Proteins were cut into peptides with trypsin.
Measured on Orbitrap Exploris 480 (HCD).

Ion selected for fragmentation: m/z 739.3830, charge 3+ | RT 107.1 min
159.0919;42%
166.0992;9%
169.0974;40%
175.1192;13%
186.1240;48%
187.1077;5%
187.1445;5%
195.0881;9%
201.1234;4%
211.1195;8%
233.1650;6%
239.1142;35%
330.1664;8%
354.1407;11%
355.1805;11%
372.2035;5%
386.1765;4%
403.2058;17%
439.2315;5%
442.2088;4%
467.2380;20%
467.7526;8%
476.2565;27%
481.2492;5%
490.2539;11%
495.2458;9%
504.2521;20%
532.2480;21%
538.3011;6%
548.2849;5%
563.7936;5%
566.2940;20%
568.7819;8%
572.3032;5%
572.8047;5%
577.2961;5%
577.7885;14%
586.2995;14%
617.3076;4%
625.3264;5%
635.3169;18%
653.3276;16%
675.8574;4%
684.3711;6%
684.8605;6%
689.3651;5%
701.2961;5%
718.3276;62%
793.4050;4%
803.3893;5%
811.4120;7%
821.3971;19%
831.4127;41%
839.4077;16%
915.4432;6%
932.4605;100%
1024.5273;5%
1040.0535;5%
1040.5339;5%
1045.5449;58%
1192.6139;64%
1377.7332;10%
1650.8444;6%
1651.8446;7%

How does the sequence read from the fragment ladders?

The 3+ precursor at m/z 739.3830 corresponds to a neutral mass of 2215.127 Da.

y series, read from the C-terminus, starting from water plus a proton (19.018):
y1 175.1192: +156.1014 = R
y3 403.2058: +228.0866 = possibly M + P, or N + N
y4 532.2480: +129.0422 = E
y5 718.3276: +186.0796 = W
y6 831.4127: +113.0851 = L/I
y7 932.4605: +101.0478 = T
y8 1045.5449: +113.0844 = L/I
y9 1192.6139: +147.0690 = F
y10 1377.7332: +185.1193 = K(+57.02)
y12 1650.8444: +273.1112 = possibly C(+57.02) + L/I, or S + W
From the last y ion to the whole peptide (MH+): 565.29 = a gap of unknown composition

With a proton (1.007) as the starting point, the b ladder from the N-terminus reads:
b2 239.1142: +238.1069 = possibly H + T
b3 354.1407: +115.0265 = D
b5 566.2940: +212.1533 = possibly L/I + V
b6 653.3276: +87.0336 = S
b7 839.4077: +186.0801 = W
b8 1024.5273: +185.1196 = K(+57.02)

Combined: <gap 238.1069>D<gap 212.1533>SWK[Carbamidomethyl]FLTLWE<gap 228.0866>R. These steps give only the mass of each gap. Any L could be I.

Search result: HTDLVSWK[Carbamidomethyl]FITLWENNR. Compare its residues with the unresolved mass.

238.1069 Da is HT, whose residues add up to 238.107.
212.1533 Da is LV, whose residues add up to 212.152.
228.0866 Da is NN, whose residues add up to 228.086.
Whole peptide: calculated 2215.117 Da, measured 2215.127.

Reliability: 90%
Fragment matches: 175.12 [y1], 403.21 [y3], 532.25 [y4], 718.33 [y5], 831.41 [y6], 932.46 [y7], 1045.54 [y8], 1192.61 [y9], 1377.73 [y10], 689.37 [y10^2], 1650.84 [y12], 239.11 [b2], 354.14 [b3], 566.29 [b5], 653.33 [b6], 839.41 [b7], 1024.53 [b8], 586.30 [b9^2], 386.18 [y3-NH3], 701.30 [y5-NH3], 548.28 [b5-H2O], 635.32 [b6-H2O], 821.40 [b7-H2O], 504.25 [b8-NH3^2], 577.30 [b9-H2O^2], 577.79 [b9-NH3^2], 211.12 [a2], 538.30 [a5], 811.41 [a7], 169.10 [int VS-H2O], 187.11 [int VS], 330.17 [int TDL], 372.20 [int WK[Carbamidomethyl]], 159.09 [imm. W], 1651.84 [y12+i]